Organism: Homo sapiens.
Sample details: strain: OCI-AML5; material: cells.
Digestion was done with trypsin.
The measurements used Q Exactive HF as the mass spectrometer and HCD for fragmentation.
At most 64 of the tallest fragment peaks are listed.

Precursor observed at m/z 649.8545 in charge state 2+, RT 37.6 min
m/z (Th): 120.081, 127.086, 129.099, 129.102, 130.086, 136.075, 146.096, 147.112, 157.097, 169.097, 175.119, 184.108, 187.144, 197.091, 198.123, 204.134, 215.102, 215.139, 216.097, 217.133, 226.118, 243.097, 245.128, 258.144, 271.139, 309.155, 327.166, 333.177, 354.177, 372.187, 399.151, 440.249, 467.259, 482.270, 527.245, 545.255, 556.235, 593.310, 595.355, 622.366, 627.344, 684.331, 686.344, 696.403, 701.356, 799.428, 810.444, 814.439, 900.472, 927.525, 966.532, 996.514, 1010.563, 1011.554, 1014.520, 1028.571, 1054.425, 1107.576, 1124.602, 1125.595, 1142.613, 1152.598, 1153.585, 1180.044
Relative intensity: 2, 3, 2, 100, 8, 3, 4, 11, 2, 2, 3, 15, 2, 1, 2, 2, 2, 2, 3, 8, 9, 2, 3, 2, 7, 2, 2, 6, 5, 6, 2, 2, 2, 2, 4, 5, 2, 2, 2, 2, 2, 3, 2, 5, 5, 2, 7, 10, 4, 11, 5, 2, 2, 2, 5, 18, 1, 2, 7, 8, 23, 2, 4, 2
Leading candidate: (+57.02)-VNTLIRPDGEK
Confidence in the match: moderate, 80%
Next best: something unlisted - very weak, 20%
Precursor neutral mass: 1297.694 Da
Matched peaks:
129.102  a1
130.086  y1-NH3
147.112  y1
157.097  b1
187.144  internal TL-CO
215.139  internal TL
216.097  internal NT
258.144  y2-H2O
271.139  b2
333.177  y3
354.177  b3-H2O
372.187  b3
399.151  internal PDGE
467.259  b4-H2O
482.270  internal IRPD
527.245  y5-H2O
545.255  y5
684.331  y6-NH3
701.356  y6
814.439  y7
927.525  y8
966.532  b8
1010.563  y9-H2O
1028.571  y9
1124.602  y10-H2O
1125.595  y10-NH3
1142.613  y10
1152.598  b10